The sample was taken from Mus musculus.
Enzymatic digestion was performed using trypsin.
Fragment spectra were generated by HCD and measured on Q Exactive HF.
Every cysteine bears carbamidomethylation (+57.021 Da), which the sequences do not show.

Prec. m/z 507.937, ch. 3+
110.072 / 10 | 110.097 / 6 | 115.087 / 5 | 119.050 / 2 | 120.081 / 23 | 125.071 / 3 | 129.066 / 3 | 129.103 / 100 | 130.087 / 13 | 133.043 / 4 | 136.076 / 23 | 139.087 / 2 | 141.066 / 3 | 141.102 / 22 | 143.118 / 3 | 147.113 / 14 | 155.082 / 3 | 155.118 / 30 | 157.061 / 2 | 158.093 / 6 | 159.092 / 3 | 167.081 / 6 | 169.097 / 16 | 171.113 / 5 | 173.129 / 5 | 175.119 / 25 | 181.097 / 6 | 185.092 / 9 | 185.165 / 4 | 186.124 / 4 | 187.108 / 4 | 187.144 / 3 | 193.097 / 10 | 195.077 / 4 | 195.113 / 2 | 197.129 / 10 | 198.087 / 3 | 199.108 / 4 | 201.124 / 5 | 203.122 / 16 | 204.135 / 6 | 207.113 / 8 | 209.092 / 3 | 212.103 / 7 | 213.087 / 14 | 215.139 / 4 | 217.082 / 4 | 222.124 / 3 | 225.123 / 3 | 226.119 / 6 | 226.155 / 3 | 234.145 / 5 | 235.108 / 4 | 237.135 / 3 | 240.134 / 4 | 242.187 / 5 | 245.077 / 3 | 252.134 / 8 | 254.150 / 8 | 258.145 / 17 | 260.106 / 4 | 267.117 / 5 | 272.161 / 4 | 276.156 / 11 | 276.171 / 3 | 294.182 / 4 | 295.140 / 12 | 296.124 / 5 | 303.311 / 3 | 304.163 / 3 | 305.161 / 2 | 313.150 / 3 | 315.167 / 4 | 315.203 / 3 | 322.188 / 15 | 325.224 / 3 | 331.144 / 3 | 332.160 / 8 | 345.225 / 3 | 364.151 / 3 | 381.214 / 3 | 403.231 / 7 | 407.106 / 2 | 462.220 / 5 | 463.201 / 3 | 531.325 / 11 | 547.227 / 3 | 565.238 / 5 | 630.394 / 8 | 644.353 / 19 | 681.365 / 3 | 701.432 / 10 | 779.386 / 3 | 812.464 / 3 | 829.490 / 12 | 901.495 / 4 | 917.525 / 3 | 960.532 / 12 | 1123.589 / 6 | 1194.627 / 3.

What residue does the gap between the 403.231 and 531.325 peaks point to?
The two peaks differ by 128.094; this matches lysine (K), residue mass 128.095.

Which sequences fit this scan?
VMPAYMQAVKVER
Confidence in the match: 99%
Other candidates: nothing close

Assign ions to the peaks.
- 175.119: y1
- 304.163: y2
- 403.231: y3
- 531.325: y4
- 630.394: y5
- 701.432: y6
- 829.490: y7
- 960.532: y8
- 1123.589: y9
- 1194.627: y10
- 158.093: y1-NH3
- 812.464: y7-NH3
- 203.122: a2
- 136.076: Y immonium

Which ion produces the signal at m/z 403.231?
m/z: 403.231 | Ion: y3 | Description: the last 3 residues (VER), charge 1+

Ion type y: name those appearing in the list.
y1, y2, y3, y4, y5, y6, y7, y8, y9 and y10.

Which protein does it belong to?
Importin-4 (Ipo4, Q8VI75), residues 753 to 765.